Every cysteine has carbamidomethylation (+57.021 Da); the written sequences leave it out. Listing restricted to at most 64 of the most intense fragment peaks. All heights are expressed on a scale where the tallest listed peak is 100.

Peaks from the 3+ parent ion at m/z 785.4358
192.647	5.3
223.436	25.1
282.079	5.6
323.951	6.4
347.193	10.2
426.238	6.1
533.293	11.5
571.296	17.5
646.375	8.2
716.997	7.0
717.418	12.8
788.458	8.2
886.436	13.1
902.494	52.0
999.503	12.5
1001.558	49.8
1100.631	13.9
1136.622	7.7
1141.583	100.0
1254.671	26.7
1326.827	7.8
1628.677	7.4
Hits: {"IVSREADDLAAIVVNAALSVAEK": "99%"}
Modified residues: none | Intensity explained: 81% | Backbone bonds with an ion: 11 of 22 | From protein: Archaeal thermosome (thsA, A0A060HVX6) | Location: 170-192 | Residues whose order the peaks leave open: I1-D8, S19-V20, A21-K23
Assignments: 347.193 y3; 533.293 y5; 571.296 b11++; 646.375 y6; 717.418 y7; 788.458 y8; 886.436 b8; 902.494 y9; 999.503 b9; 1001.558 y10; 1100.631 y11; 1141.583 b11; 1254.671 b12

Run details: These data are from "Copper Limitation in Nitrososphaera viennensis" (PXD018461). Organism: Nitrososphaera viennensis EN76. The protease here was trypsin. These spectra were measured on Q Exactive Plus. Note that fragments of known charge are reported as if singly charged.